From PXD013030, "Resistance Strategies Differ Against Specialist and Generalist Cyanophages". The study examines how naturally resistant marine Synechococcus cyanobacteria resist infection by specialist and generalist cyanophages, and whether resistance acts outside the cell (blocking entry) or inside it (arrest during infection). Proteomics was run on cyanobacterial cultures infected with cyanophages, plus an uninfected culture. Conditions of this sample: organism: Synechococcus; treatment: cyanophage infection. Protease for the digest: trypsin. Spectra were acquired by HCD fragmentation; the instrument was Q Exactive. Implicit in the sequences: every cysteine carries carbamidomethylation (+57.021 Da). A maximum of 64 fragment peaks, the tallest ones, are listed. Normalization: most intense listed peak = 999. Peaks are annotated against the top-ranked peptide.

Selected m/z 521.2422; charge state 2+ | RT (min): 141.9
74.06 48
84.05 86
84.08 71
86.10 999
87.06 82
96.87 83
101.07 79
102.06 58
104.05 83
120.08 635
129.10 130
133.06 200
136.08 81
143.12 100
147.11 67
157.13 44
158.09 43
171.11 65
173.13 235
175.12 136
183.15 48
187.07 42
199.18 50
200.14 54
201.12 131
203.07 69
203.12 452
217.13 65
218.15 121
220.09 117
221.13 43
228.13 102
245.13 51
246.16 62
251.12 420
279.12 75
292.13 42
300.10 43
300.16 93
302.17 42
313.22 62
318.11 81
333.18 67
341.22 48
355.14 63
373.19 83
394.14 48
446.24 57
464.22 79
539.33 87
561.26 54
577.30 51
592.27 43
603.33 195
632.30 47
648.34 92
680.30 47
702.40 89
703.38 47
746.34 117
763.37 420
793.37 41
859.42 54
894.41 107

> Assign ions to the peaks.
{"L/I immonium": 86.10, "F immonium": 120.08, "a2": 251.12, "y7": 763.37, "y2-NH3": 201.12, "y1-H2O": 129.10, "y2": 218.15, "y7-NH3": 746.34, "y8": 894.41, "int. DAL": 300.16, "y6": 648.34, "M immonium": 104.05, "int. MDA": 318.11, "y4": 464.22, "b2": 279.12, "K-NH3 immonium": 84.08, "y1": 147.11, "y3": 333.18, "y2-H2O": 200.14, "y5": 577.30, "b3": 394.14, "int. DA": 187.07}

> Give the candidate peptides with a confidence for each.
FMDALMDAK, 99%

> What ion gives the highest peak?
That's L/I immonium at m/z 86.10, in other words the immonium ion of leucine or isoleucine.

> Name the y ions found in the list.
y1, y2, y3, y4, y5, y6, y7 and y8.

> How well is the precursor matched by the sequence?
Calculated m/z: 521.2408; error: +2.6 ppm.